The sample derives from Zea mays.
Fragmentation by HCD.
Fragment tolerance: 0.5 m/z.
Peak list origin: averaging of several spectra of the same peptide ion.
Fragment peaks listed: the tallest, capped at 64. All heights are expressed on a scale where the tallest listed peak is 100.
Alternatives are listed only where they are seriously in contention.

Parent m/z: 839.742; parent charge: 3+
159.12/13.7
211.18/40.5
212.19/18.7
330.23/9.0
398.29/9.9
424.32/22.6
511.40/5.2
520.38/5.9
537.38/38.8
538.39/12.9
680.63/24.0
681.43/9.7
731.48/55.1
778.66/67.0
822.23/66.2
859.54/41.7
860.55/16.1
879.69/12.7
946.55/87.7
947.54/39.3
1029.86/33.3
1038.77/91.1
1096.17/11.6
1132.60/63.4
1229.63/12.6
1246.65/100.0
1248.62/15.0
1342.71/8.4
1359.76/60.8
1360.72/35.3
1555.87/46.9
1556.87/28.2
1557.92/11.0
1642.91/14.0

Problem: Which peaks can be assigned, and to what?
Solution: 537.38 y4, 731.48 y6, 859.54 y7, 946.55 y8, 1132.60 y9, 1246.65 y10, 1359.76 y11, 680.63 y11²⁺, 1555.87 y13, 778.66 y13²⁺, 1642.91 y14, 822.23 y14²⁺, 879.69 y15²⁺, 1038.77 y19²⁺, 520.38 y4-NH3, 1229.63 y10-NH3, 1342.71 y11-NH3, 211.18 b2-NH3, 424.32 b4-H2O, 159.12 imm. W, 538.39 y4+i, 860.55 y7+i, 947.54 y8+i, 1360.72 y11+i, 1556.87 y13+i

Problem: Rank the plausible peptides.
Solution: VQTIGSSSDSPVLNWSQGHQFSR
Estimated confidence: 0.99

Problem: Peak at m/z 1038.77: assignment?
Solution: m/z 1038.77 corresponds to y19²⁺, i.e. the last 19 residues (GSSSDSPVLNWSQGHQFSR), charge 2+.

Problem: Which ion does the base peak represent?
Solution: m/z 1246.65 is y10: the last 10 residues (NWSQGHQFSR), charge 1+.

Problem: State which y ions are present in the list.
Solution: y4, y6, y7, y8, y9, y10, y11, y13, y14, y15 and y19.